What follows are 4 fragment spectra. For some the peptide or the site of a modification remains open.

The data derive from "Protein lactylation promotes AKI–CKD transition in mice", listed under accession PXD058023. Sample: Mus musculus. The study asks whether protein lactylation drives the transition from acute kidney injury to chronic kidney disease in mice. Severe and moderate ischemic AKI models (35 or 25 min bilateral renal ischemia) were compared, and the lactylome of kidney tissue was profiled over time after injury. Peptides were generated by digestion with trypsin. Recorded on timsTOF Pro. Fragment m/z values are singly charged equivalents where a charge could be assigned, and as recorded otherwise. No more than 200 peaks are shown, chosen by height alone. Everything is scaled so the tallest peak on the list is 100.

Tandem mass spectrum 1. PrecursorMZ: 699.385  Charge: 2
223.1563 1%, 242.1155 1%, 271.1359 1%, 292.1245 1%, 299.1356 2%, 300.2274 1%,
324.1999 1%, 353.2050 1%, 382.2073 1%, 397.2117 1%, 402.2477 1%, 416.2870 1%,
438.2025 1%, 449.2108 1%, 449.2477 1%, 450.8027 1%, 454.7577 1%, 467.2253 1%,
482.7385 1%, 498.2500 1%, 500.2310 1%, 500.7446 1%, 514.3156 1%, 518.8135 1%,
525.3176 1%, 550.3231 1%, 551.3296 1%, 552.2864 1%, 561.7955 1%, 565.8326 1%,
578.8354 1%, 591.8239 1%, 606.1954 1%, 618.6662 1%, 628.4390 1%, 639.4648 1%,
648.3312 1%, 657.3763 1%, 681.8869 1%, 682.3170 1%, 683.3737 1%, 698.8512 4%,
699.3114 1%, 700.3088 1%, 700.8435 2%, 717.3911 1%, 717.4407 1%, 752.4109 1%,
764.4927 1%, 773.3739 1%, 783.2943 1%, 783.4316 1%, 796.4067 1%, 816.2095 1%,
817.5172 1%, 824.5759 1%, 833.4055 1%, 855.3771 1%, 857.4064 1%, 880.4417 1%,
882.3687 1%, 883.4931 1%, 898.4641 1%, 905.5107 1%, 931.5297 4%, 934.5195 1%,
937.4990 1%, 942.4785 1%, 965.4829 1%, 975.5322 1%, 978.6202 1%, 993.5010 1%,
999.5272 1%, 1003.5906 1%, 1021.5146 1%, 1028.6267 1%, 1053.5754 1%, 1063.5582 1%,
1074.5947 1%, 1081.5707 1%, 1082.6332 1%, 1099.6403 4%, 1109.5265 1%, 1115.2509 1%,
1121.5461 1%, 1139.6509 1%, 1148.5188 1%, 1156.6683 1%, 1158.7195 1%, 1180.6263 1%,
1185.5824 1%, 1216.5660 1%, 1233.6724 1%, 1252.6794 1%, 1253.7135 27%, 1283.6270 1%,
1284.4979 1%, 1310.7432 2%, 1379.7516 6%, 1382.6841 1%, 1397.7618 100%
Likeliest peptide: SGPGPADVSK[+86.0368]VVAK, probability 35%; else none of these, probability 65%
Ions assigned:
mz,ion
242.1155,b3
299.1356,b4
416.2870,y4
438.2025,int(PGPAD)
449.2108,b6-18
467.2253,b6
482.7385,b10-18^2
550.3231,y10^2
578.8354,y11^2
717.4407,y6
931.5297,y8
1063.5582,b11-18
1081.5707,b11
1082.6332,y10-17
1099.6403,y10
1139.6509,y11-17
1156.6683,y11
1180.6263,b12
1233.6724,b13-18
1253.7135,y12
1310.7432,y13
1397.7618,parent

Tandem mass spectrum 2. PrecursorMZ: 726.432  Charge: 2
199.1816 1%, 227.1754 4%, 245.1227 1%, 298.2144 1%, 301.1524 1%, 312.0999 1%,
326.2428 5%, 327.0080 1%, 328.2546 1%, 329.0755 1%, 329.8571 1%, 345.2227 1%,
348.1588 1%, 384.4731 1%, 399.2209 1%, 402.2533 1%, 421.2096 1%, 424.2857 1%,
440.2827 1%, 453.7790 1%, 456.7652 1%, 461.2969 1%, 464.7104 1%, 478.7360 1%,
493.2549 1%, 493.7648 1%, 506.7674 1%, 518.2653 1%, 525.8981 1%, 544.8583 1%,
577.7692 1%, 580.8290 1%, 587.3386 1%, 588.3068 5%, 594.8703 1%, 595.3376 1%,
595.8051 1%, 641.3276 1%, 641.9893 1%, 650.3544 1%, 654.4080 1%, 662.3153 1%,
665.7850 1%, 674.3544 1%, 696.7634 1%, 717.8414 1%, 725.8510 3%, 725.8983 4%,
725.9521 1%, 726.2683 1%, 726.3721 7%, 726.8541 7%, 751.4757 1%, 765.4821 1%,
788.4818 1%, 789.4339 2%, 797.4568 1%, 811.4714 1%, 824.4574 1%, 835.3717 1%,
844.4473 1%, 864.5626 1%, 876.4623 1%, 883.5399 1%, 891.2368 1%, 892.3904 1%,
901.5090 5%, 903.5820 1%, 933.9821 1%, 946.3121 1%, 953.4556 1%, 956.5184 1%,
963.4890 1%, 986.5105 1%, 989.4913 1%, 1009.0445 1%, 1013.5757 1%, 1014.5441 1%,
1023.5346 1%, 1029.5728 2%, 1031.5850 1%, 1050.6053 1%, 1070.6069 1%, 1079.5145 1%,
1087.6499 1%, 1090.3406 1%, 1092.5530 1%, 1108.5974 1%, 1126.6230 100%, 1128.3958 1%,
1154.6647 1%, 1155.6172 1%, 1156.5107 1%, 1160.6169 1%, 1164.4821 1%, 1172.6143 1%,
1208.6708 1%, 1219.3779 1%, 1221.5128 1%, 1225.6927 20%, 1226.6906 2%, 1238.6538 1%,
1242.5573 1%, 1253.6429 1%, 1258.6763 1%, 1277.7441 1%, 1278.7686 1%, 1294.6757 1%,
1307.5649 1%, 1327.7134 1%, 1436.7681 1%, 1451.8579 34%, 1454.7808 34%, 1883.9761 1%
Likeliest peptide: IIVPQLK[+72.0211]GEVQR, probability 40%; else none of these, probability 60%
Ions assigned:
mz,ion
199.1816,a2
227.1754,b2
326.2428,b3
402.2533,y3
461.2969,b8^2
506.7674,y8-17^2
588.3068,y5
864.5626,b7
901.5090,y7
1029.5728,y8
1050.6053,b9
1108.5974,y9-18
1126.6230,y9
1208.6708,y10-17
1225.6927,y10
1226.6906,y10 iso1
1277.7441,b11
1451.8579,parent

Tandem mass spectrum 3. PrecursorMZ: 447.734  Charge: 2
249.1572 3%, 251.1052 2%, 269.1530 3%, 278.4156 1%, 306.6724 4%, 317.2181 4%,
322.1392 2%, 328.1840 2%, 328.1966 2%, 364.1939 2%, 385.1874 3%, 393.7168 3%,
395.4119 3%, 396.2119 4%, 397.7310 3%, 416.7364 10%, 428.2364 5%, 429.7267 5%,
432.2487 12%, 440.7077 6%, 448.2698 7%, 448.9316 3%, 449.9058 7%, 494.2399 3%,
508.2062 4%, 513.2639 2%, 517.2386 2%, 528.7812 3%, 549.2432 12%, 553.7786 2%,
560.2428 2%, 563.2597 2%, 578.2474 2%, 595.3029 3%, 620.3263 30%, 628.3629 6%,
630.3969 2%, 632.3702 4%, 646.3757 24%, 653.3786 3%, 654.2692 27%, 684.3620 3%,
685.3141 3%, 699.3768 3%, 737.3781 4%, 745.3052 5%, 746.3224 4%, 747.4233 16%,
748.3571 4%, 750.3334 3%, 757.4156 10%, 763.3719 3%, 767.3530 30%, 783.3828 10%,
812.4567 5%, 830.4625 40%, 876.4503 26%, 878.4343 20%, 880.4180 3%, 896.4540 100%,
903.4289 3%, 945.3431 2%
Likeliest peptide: M[+15.9949]TK[+86.0368]DGLK, probability 40%; else none of these, probability 60%
Ions assigned:
mz,ion
317.2181,y3
432.2487,y4
560.2428,b4-18
578.2474,b4
628.3629,y5-18
646.3757,y5
747.4233,y6
748.3571,b6

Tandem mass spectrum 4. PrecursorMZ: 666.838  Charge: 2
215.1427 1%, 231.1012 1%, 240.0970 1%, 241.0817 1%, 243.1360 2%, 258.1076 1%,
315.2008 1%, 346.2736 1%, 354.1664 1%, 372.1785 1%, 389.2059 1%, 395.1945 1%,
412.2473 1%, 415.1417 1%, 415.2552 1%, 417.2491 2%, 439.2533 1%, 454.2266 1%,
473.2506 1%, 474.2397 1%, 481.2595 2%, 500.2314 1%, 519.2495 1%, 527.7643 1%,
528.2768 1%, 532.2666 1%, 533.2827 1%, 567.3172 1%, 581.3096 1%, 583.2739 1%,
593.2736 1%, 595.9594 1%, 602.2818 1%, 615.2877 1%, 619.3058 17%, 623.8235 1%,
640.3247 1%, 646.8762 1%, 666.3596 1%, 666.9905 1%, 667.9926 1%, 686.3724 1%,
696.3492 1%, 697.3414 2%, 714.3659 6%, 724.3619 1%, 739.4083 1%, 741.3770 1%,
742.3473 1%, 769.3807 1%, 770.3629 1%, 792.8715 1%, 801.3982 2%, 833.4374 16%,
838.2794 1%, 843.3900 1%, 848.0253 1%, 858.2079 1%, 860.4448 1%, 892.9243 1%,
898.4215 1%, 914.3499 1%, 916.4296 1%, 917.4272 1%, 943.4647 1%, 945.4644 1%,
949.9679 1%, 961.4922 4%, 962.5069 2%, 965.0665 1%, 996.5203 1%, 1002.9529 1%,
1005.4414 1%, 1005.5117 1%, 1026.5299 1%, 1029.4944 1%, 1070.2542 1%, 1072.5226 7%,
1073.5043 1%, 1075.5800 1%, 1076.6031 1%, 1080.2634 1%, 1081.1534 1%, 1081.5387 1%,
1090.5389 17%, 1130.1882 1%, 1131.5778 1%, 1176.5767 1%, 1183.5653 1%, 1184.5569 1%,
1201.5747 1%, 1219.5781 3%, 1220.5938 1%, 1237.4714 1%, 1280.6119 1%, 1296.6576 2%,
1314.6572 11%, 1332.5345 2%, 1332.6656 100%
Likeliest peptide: LEEQK[+86.0368]SDLER, probability 90%
Ions assigned:
mz,ion
215.1427,a2
240.0970,int(EQ-18)
243.1360,b2
258.1076,int(EQ)
354.1664,b3-18
372.1785,b3
417.2491,y3
481.2595,y7^2
500.2314,b4
532.2666,y4
602.2818,y5-17
619.3058,y5
686.3724,a5
696.3492,b5-18
697.3414,b5-17
714.3659,b5
801.3982,b6
833.4374,y6
898.4215,b7-18
916.4296,b7
917.4272,b7 iso1
961.4922,y7
1029.4944,b8
1072.5226,y8-18
1073.5043,y8-17
1090.5389,y8
1201.5747,y9-18
1219.5781,y9
1332.6656,parent